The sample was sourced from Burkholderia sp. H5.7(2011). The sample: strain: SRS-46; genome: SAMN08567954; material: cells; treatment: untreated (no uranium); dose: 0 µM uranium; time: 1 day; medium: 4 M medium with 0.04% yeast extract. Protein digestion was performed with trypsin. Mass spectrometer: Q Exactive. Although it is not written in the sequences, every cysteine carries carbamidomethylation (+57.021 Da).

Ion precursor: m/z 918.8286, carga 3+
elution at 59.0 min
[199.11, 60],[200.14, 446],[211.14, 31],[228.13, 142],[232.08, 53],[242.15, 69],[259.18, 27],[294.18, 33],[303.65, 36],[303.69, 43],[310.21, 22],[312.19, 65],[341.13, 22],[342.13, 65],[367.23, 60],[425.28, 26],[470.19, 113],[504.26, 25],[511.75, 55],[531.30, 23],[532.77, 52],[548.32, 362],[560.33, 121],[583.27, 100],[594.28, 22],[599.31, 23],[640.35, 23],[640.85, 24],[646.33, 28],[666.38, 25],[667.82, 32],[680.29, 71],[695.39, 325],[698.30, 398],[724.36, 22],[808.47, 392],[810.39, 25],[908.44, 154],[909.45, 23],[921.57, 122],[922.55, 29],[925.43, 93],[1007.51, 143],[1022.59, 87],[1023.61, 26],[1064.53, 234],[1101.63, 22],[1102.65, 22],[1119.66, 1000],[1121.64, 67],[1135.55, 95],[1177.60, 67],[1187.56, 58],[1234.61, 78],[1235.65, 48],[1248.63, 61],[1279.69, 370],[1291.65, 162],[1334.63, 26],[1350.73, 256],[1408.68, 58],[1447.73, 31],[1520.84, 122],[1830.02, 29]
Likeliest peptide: NIPDEQLDPLVGIACPTILFPYLR
Probability: 99%
PTMs: only the fixed ones; Molecular formula: C127H200N30O36S; Calculated mass: 2753.4462 Da; Precursor error: +6.4 ppm; Bonds covered: 14 of 23; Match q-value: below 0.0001; Measured neutral mass: 2753.464 Da; Residues whose order the peaks leave open: N1-I2, P3-L7, P9-L10, P21-R24
Labelled peaks: 199.11: internal PT, 200.14: a2, 211.14: internal IP, 228.13: b2, 232.08: internal AC, 242.15: internal QL, 294.18: internal PTI-H2O, 310.21: internal PLV, 312.19: internal PTI, 342.13: internal PDE, 367.23: internal PLVG, 425.28: internal PTIL, 470.19: internal PDEQ, 531.30: y4-NH3, 548.32: y4, 560.33: y9++, 583.27: internal PDEQL, 640.35: y10++, 640.85: y10++ M+1, 680.29: b6-NH3, 695.39: y5, 698.30: internal PDEQLD, 808.47: y6, 810.39: b7, 921.57: y7, 925.43: b8, 1022.59: y8, 1101.63: y9-H2O, 1102.65: y9-NH3, 1119.66: y9, 1135.55: b10, 1234.61: b11, 1279.69: y10, 1291.65: b12, 1350.73: y11, 1520.84: y13, 1830.02: y16